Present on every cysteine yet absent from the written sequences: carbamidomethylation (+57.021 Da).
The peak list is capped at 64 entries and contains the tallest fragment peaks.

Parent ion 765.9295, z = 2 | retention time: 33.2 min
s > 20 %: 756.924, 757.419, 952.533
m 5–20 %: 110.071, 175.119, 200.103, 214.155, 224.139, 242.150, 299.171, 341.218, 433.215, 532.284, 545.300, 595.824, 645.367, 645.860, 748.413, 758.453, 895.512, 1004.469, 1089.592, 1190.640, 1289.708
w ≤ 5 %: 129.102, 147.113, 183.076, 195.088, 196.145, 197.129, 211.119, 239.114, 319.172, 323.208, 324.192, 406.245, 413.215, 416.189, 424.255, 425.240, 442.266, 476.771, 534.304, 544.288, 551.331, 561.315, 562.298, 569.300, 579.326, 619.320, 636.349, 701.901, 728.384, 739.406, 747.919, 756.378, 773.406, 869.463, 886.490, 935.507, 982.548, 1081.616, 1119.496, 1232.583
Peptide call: QLVTHGHILVNGSR
Assignment confidence: 0.99
Molecular formula: C66H111N23O19
Calculated mass: 1529.8427 Da
Precursor mass error: +1.2 ppm
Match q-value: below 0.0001
Stretches of unproven order: G12-S13
Peak assignments: imm H at 110.071, y1 at 175.119, HG internal at 195.088, TH-28 internal at 211.119, a2 at 214.155, b2-18 at 224.139, TH internal at 239.114, b2 at 242.150, y3 at 319.172, b3-18 at 323.208, b3-17 at 324.192, b3 at 341.218, y4-17 at 416.189, b4-18 at 424.255, b4-17 at 425.240, y4 at 433.215, b4 at 442.266, y9^2 at 476.771, y5 at 532.284, y10^2 at 545.300, a5 at 551.331, b5-18 at 561.315, b5-17 at 562.298, b5 at 579.326, y11^2 at 595.824, b6-17 at 619.320, b6 at 636.349, y6 at 645.367, y13^2 at 701.901, b7-17 at 756.378, precursor-18^2 at 756.924, precursor-17^2 at 757.419, y7 at 758.453, b7 at 773.406, b8-17 at 869.463, b8 at 886.490, y8 at 895.512, y9-17 at 935.507, y9 at 952.533, b9-17 at 982.548, b10-17 at 1081.616, y10 at 1089.592, y11 at 1190.640, y12 at 1289.708

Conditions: Species in the dataset: Sulfurospirillum multivorans and Sulfurospirillum cavolei NBRC 109482. Digestion protease: trypsin. The measurements used Orbitrap Fusion as the mass spectrometer and HCD for fragmentation.